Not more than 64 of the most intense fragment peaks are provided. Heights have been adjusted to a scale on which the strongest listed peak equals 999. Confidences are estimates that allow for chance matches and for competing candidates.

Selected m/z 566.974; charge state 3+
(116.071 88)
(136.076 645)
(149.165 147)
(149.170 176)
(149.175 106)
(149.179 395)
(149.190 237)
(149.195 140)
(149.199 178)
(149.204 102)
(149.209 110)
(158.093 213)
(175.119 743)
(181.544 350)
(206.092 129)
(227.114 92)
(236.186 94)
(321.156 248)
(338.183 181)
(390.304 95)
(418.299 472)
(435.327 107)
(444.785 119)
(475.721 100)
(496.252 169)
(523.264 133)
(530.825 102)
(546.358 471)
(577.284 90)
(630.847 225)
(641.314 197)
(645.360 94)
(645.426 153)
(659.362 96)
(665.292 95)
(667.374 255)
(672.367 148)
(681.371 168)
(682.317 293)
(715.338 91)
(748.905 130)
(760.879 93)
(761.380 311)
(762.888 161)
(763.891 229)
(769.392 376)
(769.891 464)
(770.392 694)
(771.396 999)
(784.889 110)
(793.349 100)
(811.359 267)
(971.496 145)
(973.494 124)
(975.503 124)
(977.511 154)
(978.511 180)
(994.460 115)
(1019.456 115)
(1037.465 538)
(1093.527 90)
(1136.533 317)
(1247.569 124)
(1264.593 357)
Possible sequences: {"(tmtpro)-LQVSREDAGTYR": "confident"}
Chemical formula: C66[13C]7H120N20[15N]2O24 | Calculated monoisotopic mass: 1697.9021 Da | Intensity explained: 45% | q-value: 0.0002 | Protein: Intercellular adhesion molecule 5 (Icam5, Q60625) | Neutral mass: 1697.900 Da | Order taken from the database: S4-R5, D7-A8
Peak assignments: {"imm(Y)": 136.076, "y1-NH3": 158.093, "y1": 175.119, "y2-NH3": 321.156, "y2": 338.183, "a1": 390.304, "b1": 418.299, "b5++": 444.785, "y8-NH3++": 475.721, "y4": 496.252, "b2": 546.358, "y10++": 577.284, "b9++": 630.847, "y11++": 641.314, "b3": 645.426, "y6-NH3": 665.292, "b10-H2O++": 672.367, "b10++": 681.371, "y6": 682.317, "y7-H2O": 793.349, "y7": 811.359, "y9-NH3": 1037.465, "y10-NH3": 1136.533, "y11-NH3": 1264.593}

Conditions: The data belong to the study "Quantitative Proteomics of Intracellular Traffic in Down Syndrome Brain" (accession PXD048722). Species: Mus musculus. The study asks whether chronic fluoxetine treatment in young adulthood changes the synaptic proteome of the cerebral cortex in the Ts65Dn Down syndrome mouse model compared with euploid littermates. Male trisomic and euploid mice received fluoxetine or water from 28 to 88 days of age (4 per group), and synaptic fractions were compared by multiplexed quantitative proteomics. Recorded for this sample: strain: Ts65Dn x B6C3F1 offspring; material: cerebral cortex synaptic fraction; extract: Triton-insoluble synaptic fraction. The protein sample was treated with trypsin for digestion. For these measurements the instrument was Orbitrap Fusion.